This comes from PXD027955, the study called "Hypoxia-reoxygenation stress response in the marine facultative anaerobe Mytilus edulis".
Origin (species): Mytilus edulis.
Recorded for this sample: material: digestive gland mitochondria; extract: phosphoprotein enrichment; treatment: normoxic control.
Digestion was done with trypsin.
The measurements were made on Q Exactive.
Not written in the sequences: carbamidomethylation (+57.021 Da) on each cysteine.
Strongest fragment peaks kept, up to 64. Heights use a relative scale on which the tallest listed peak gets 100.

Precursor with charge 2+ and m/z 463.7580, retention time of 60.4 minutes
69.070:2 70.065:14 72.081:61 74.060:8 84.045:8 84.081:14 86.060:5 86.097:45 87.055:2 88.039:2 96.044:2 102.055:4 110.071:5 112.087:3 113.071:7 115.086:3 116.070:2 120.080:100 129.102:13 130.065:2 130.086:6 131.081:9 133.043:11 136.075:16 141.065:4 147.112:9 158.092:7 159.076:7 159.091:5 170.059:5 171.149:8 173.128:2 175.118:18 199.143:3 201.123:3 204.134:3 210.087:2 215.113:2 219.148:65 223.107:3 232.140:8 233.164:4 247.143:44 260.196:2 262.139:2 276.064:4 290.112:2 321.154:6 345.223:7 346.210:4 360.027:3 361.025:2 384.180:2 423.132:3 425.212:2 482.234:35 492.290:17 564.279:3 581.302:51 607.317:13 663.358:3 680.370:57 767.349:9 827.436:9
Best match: VFVVGSYR [99%]
Modifications: none
Elemental formula: C44H67N11O11
Theoretical neutral mass: 925.5022 Da
Precursor error: -0.8 ppm
Intensity explained: 63%
Order taken from the database: S6-Y7
Annotated peaks:
ion	m/z
y1	175.118
y3	425.212
y4	482.234
y5	581.302
y6	680.370
y7	827.436
b2	247.143
b3	346.210
y1-17	158.092
y2-17	321.154
y5-17	564.279
a2	219.148
int VV-28	171.149
int VV	199.143
V immonium	72.081
R-17 immonium	112.087
F immonium	120.080
Y immonium	136.075